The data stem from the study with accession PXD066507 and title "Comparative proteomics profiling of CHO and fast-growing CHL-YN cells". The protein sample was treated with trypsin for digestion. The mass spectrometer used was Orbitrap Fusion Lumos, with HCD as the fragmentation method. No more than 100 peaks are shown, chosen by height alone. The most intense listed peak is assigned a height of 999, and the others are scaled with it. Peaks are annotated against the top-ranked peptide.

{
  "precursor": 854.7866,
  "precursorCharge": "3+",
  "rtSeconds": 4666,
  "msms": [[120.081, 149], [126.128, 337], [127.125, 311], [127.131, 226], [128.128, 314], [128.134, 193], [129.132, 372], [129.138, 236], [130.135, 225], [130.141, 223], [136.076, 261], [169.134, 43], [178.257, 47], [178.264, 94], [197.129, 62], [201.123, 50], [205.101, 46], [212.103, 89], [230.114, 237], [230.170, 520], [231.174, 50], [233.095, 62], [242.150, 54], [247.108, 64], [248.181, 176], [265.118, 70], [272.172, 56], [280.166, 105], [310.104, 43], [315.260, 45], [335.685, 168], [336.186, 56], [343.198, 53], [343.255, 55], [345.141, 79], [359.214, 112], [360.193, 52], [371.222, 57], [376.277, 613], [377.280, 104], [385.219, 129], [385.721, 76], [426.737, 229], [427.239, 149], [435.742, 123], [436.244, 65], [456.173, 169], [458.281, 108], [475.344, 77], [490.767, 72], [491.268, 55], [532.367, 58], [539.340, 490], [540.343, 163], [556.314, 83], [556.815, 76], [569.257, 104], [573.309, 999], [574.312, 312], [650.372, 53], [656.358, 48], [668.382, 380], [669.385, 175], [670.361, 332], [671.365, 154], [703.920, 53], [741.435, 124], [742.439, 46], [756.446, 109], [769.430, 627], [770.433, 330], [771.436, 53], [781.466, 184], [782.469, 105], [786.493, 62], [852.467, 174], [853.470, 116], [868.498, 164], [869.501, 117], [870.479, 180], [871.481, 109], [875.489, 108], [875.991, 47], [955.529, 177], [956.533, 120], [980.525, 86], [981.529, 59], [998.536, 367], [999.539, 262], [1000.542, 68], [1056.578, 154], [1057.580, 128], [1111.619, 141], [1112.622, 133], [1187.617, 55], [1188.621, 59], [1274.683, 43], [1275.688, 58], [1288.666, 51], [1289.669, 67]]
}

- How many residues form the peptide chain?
  Residue count: 18.

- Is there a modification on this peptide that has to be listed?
  Yes, report a TMT 6/10/11-plex tag on the N-terminus and a TMT 6/10/11-plex tag on K18.

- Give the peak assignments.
  - y1, 376.277
- y2, 539.340
- y3, 668.382
- y4, 781.466
- y5, 868.498
- y6, 955.529
- y7, 1056.578
- y8, 1187.617
- y9, 1288.666
- b1, 359.214
- b2, 458.281
- b3, 573.309
- b4, 670.361
- b5, 769.430
- b6, 870.479
- b7, 998.536
- b8, 1111.619
- b9, 1274.683
- y3-18, 650.372
- b6-18, 852.467
- b7-18, 980.525
- a5, 741.435
- internal-PV-28, 169.134
- internal-PV, 197.129
- internal-VT, 201.123
- internal-TM-28, 205.101
- internal-TQ-18, 212.103
- internal-TQ, 230.114
- internal-TM, 233.095
- internal-QL, 242.150
- internal-YT-18, 247.108
- internal-YT, 265.118
- internal-TQL, 343.198
- immonium Y, 136.076
- whole tag, 230.170
- reporter, 126.128
- reporter, 127.125
- reporter, 127.131
- reporter, 128.128
- reporter, 128.134
- reporter, 129.132
- reporter, 129.138
- reporter, 130.135
- reporter, 130.141
- whole tag M+1, 231.174
- y1 M+1, 377.280
- y2 M+1, 540.343
- b3 M+1, 574.312
- y3 M+1, 669.385
- b4 M+1, 671.365
- a5 M+1, 742.439
- b5 M+1, 770.433
- b5 M+2, 771.436
- y4 M+1, 782.469
- b6-18 M+1, 853.470
- y5 M+1, 869.501
- b6 M+1, 871.481
- y6 M+1, 956.533
- b7-18 M+1, 981.529
- b7 M+1, 999.539
- b7 M+2, 1000.542
- y7 M+1, 1057.580
- b8 M+1, 1112.622
- y8 M+1, 1188.621
- b9 M+1, 1275.688
- y9 M+1, 1289.669

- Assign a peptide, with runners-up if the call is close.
  [+229.1629]-EVDPVTQLYTMTSSLEYK[+229.1629]
How sure: 0.99

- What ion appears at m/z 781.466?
  m/z: 781.466 | Ion: y4 | Description: the last 4 residues (LEYK), charge 1+

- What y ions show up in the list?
  y1, y2, y3, y4, y5, y6, y7, y8 and y9.